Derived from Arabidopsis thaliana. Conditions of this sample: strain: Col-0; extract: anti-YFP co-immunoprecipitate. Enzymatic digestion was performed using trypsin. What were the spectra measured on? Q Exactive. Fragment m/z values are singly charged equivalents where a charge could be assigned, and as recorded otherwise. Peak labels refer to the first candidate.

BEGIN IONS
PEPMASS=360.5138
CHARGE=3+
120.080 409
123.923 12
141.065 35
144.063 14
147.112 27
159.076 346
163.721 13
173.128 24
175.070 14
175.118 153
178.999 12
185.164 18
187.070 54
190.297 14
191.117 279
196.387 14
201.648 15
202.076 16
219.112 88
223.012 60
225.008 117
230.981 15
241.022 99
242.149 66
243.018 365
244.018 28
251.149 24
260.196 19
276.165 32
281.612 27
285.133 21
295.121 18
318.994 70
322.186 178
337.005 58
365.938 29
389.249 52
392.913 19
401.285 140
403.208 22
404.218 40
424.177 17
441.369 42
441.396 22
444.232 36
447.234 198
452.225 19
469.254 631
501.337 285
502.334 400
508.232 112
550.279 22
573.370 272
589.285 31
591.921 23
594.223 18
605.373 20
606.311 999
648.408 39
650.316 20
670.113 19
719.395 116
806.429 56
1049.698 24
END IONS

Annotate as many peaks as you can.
{"y1": 175.118, "y2": 322.186, "y3": 469.254, "y4": 606.311, "y5": 719.395, "y6": 806.429, "y7^2+": 447.234, "b2": 187.070, "y3-17": 452.225, "y4-17": 589.285, "a2": 159.076, "int SS": 175.070, "int LH": 251.149, "int HF": 285.133, "immonium F": 120.080}

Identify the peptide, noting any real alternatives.
DASSLHFFR (0.99)

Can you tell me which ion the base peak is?
m/z 606.311 is assigned as y4, that is, the last 4 residues (HFFR), charge 1+.